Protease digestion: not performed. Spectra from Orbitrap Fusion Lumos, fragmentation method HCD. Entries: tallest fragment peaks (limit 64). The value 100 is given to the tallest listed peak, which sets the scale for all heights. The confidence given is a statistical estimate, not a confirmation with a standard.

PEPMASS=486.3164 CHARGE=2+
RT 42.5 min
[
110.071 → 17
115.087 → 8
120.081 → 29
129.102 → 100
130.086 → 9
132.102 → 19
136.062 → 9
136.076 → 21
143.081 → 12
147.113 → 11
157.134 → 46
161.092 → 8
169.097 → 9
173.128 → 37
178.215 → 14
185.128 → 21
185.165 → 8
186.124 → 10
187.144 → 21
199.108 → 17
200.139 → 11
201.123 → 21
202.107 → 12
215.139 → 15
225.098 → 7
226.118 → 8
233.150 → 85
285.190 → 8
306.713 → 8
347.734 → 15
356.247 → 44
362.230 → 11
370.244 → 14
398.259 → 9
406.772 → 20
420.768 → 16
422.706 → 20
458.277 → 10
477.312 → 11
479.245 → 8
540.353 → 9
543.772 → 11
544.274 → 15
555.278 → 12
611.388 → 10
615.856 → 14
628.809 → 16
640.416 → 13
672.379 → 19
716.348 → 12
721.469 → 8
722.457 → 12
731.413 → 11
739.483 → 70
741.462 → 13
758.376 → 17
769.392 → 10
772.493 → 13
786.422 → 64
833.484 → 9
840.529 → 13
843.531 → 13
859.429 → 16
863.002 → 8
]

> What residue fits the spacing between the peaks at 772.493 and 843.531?
The residue mass of alanine (A) is 71.037, which matches the gap of 71.038.

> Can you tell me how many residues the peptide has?
9 amino acid residues.

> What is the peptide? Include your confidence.
  KAAKQLVTI (prob. 0.95)

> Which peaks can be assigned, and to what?
y2: 233.150
b7: 739.483
y1: 132.102
b8(2+): 420.768
y2-18: 215.139
b7(2+): 370.244
b6: 640.416
b8: 840.529
y8: 843.531
y7: 772.493
b7-17: 722.457
parent-18(2+): 477.312
b2: 200.139
b7-18: 721.469

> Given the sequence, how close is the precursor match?
The computed m/z is 486.3160; the error is therefore +0.8 ppm.

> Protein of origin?
ARF GTPase-activating protein GIT1 (GIT1, Q9Y2X7), residues 746 to 754 (not unique: other genes encoding it, 1).

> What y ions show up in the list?
y1, y2, y7 and y8.

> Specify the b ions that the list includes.
b2, b6, b7 and b8.